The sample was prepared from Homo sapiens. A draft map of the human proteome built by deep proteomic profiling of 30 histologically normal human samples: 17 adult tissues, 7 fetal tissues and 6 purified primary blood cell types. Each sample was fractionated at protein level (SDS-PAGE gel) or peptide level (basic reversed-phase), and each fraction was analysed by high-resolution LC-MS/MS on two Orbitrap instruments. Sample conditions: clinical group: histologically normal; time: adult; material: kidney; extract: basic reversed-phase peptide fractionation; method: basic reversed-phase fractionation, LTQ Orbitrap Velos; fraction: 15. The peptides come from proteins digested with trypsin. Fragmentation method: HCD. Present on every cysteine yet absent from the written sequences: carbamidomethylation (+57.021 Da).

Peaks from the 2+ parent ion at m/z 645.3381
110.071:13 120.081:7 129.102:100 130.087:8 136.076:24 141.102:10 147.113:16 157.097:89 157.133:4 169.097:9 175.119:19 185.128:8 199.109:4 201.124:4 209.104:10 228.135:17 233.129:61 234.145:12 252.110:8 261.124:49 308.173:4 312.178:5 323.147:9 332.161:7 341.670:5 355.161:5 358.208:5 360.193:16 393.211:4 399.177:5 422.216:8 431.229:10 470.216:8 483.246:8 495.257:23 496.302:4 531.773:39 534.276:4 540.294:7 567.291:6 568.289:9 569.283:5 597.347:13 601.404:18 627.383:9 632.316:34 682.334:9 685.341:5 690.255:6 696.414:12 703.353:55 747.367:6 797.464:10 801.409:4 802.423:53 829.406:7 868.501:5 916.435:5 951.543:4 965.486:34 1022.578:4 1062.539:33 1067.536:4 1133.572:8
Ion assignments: 147.113 is y(1)+, 234.145 is y(2)+, 495.257 is y(4)+, 632.316 is y(5)+, 703.353 is y(6)+, 802.423 is y(7)+, 965.486 is y(8)+, 483.246 is y(8)++, 1062.539 is y(9)+, 531.773 is y(9)++, 1133.572 is y(10)+, 567.291 is y(10)++, 157.097 is b(1)+, 228.135 is b(2)+, 130.087 is y(1)-NH3+, 685.341 is y(6)-H2O+, 129.102 is a(1)+, 141.102 is int(AP-CO), 169.097 is int(AP), 209.104 is int(AH), 233.129 is int(PY-CO), 252.110 is int(HN), 261.124 is int(PY), 308.173 is int(VAH), 323.147 is int(AHN), 332.161 is int(APY), 360.193 is int(PYV), 399.177 is int(HNF), 422.216 is int(VAHN), 431.229 is int(APYV), 470.216 is int(AHNF), 568.289 is int(PYVAH), 682.334 is int(PYVAHN), 110.071 is Imm-H, 120.081 is Imm-F, 136.076 is Imm-Y
Interpretation: [+43.0058]-IAPYVAHNFSK - almost certain, 99%
Modifications: carbamylation on the N-terminus; Calculated mass: 1288.6564 Da; Intensity explained: 81%; Bond coverage: 9 of 10; Species: Homo sapiens; Precursor neutral mass: 1288.662 Da; Residues the ladder does not order: N8-F9